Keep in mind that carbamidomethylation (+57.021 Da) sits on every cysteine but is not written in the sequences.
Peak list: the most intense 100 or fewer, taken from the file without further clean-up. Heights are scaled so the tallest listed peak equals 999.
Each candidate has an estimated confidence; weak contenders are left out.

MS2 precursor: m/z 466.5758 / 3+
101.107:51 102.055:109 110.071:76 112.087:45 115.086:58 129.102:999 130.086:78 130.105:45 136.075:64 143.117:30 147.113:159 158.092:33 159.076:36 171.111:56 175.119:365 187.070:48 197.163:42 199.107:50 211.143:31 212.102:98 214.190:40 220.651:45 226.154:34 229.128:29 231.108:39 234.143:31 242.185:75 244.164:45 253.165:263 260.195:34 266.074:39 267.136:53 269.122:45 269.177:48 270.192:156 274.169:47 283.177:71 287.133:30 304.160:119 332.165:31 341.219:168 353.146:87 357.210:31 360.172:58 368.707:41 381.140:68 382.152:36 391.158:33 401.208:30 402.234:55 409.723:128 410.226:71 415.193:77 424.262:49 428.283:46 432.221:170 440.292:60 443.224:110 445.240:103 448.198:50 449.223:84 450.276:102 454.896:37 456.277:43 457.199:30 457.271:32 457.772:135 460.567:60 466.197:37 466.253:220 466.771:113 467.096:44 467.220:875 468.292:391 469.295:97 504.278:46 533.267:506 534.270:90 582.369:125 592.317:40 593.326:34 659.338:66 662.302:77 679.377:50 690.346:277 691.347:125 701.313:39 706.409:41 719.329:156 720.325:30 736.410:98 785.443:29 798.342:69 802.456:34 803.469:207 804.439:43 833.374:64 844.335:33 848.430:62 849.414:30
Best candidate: IRPTPNGETQER
Assignment confidence: 99%
Mods: none; Elemental formula: C57H96N20O21; Calculated monoisotopic mass: 1396.7059 Da; Share of listed intensity explained: 35%; Backbone bonds with an ion: 9 of 11; Neutral mass: 1396.706 Da
Marked peaks: Imm-E (102.06); Imm-R-NH3 (112.09); y1-NH3 (158.09); y1 (175.12); b2-NH3 (253.17); y4++ (267.14); internal PNG (269.12); b2 (270.19); b5-H2O++ (274.17); b5++ (283.18); y2-NH3 (287.13); y2 (304.16); y6++ (360.17); b7++ (368.71); y3-NH3 (415.19); y3 (432.22); b4-H2O (450.28); y8-NH3++ (457.20); parent-H2O+++ (460.57); b4 (468.29); b4 iso1 (469.30); y4 (533.27); y4 iso1 (534.27); y5 (662.30); b6 (679.38); y6-H2O (701.31); y6 (719.33); b7 (736.41); y7 (833.37); b8-NH3 (848.43)

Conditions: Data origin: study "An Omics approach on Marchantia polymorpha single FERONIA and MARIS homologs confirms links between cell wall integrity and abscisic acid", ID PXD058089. The sample was sourced from Marchantia polymorpha. Experimental condition: run type: fraction series; material: thallus with rhizoids; pooled conditions: Tak-1, Tak-2, Mpfer-1, Mpmri-1; extract: strong cation exchange fractionation; fraction: SCX fraction 8. Proteolysis: trypsin. MS2 spectra: HCD, acquired on Q Exactive Plus.